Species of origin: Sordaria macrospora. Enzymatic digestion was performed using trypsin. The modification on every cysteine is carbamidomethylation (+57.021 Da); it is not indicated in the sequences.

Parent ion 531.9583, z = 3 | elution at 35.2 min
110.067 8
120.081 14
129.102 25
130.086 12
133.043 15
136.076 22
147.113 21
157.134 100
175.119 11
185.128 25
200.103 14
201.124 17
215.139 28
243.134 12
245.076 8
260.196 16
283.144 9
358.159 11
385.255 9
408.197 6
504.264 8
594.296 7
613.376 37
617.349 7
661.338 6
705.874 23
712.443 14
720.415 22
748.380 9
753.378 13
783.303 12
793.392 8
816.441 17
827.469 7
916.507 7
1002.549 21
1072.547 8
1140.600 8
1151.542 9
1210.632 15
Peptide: AIAQAHSVAQLDELK - 99%
Mass error: +0.5 ppm
Backbone bonds with an ion: 8 of 14
Marked peaks:
y1-H2O	129.10
y1-NH3	130.09
y1	147.11
a2	157.13
b2	185.13
y2	260.20
int AQAH	408.20
y4	504.26
y5	617.35
b7-H2O	661.34
y7	816.44
y9	1002.55
y11	1210.63
Likely interfering peptide: LEDLCPSTHNMDVPNVKR, charge 4, m/z 532.01; its peaks: y1 175.12, b2 243.13, b3 358.16, y5 613.38, y6 712.44, y7 827.47